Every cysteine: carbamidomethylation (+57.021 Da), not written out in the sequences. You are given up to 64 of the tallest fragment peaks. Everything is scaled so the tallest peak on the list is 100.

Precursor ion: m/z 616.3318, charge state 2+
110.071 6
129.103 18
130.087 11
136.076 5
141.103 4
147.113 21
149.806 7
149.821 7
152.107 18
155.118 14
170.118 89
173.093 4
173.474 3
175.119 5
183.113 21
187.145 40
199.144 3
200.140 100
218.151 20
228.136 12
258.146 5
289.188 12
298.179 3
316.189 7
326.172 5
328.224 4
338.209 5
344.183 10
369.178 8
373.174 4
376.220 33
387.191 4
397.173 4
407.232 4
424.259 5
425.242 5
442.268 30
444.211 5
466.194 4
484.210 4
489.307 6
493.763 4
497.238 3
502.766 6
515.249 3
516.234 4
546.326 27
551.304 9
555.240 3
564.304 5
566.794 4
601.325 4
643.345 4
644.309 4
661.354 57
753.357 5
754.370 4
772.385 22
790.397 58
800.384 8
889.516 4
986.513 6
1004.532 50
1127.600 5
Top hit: NLK(hib)EDGISAAK, probability 0.90
PTMs: hydroxyisobutyrylation on K3; Elemental formula: C52H90N14O20; Calculated monoisotopic mass: 1230.6456 Da; Precursor error: +2.8 ppm; Protein's organism: Mus musculus; Neutral mass: 1230.649 Da; Stretches of unproven order: N1-L2
Assigned peaks: 147.11 = y1; 218.15 = y2; 289.19 = y3; 376.22 = y4; 489.31 = y5; 546.33 = y6; 661.35 = y7; 790.40 = y8; 1004.53 = y9; 502.77 = y9^2; 228.14 = b2; 442.27 = b3; 129.10 = y1-18; 130.09 = y1-17; 643.35 = y7-18; 772.39 = y8-18; 387.19 = y8-17^2; 986.51 = y9-18; 493.76 = y9-18^2; 424.26 = b3-18; 425.24 = b3-17; 200.14 = a2; 258.15 = internal GIS; 316.19 = internal K(hib)E-28; 326.17 = internal K(hib)E-18; 328.22 = internal LK(hib); 344.18 = internal K(hib)E; 373.17 = internal DGIS; 516.23 = internal K(hib)EDG

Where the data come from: Organism: Mus musculus. The proteins underwent trypsin digestion. Mass spectrometer: Q Exactive Plus. Fragmentation method: HCD.